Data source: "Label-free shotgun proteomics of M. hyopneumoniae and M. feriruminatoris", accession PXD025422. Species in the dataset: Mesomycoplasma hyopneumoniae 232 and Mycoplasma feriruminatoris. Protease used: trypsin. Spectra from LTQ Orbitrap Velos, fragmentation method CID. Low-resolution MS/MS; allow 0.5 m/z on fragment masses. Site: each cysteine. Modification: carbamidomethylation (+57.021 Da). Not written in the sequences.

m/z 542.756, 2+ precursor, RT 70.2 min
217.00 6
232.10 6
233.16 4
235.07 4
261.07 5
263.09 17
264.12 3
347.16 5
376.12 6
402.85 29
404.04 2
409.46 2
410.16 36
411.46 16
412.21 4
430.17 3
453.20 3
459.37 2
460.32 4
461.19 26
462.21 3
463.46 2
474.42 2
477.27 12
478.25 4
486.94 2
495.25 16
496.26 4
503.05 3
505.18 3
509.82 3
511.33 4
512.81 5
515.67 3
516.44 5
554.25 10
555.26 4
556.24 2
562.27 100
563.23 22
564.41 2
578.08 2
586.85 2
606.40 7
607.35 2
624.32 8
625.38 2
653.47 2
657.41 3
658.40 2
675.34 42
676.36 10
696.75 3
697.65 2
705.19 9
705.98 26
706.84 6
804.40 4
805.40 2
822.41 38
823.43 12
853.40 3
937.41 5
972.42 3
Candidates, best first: {"FDFLTNN(+0.98)GR": "strong, 95%"}
Modified residues: deamidation on N7
Molecular formula: C48H69N13O16
Calculated mass: 1083.4985 Da
Matched intensity: 67%
Source protein: Uncharacterized protein (mhp493, Q600G2)
Position in protein: 93-101
Organism: Mesomycoplasma hyopneumoniae
Measured neutral mass: 1083.497 Da
Fragment ions:
- y5, 562.27
- y6, 675.34
- y7, 822.41
- b3, 410.16
- y7-H2O++, 402.85
- y4, 461.19
- y5 isotope, 563.23
- b2, 263.09
- a4, 495.25
- y7 isotope, 823.43
- y6 isotope, 676.36
- b5, 624.32
- y2, 232.10
- y3, 347.16
- y8, 937.41
- a2, 235.07
- y7-H2O, 804.40
- y6-H2O, 657.41
- y4 isotope, 462.21
- b7, 853.40
- b4-H2O, 505.18
- b5 isotope, 625.38